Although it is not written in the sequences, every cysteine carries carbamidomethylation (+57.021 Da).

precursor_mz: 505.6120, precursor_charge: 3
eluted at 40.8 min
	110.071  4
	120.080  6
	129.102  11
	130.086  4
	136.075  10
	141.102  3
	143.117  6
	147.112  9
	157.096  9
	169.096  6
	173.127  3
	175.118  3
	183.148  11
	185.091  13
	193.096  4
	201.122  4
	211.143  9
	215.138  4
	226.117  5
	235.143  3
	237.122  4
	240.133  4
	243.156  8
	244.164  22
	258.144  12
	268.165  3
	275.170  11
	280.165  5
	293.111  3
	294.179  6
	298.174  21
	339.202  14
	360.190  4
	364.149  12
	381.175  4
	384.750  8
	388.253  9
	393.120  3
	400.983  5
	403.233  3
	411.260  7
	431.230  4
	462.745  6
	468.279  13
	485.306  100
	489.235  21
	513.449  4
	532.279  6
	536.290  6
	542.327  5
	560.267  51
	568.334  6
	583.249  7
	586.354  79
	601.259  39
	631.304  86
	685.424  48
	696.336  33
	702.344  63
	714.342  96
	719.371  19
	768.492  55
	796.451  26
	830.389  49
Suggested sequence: APVYEAAQVTPLQK
Match probability: 99%
Modified residues: none; Precursor error: +0.1 ppm; Cleavages seen: 12 of 13; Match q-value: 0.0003; Measured neutral mass: 1513.814 Da; Order not fixed by the main ion series: A1-P2
Fragment matches: 129.102 [y1-H2O] | 130.086 [y1-NH3] | 136.075 [imm Y] | 141.102 [a2] | 147.112 [y1] | 169.096 [b2] | 173.127 [int VT-CO] | 183.148 [int PL-CO] | 201.122 [int VT] | 211.143 [int PL] | 243.156 [y4 2+] | 258.144 [y2-NH3] | 268.165 [b3] | 275.170 [y2] | 280.165 [int VTP-H2O] | 293.111 [int YE] | 298.174 [int VTP] | 339.202 [int PLQ] | 360.190 [int PVY] | 364.149 [int YEA] | 388.253 [y3] | 403.233 [a4] | 411.260 [int VTPL] | 431.230 [b4] | 468.279 [y4-NH3] | 485.306 [y4] | 489.235 [int PVYE] | 560.267 [b5] | 568.334 [y5-H2O] | 586.354 [y5] | 631.304 [b6] | 685.424 [y6] | 702.344 [b7] | 796.451 [y7-NH3] | 830.389 [b8]

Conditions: The proteins underwent trypsin digestion. Source instrument: Q Exactive.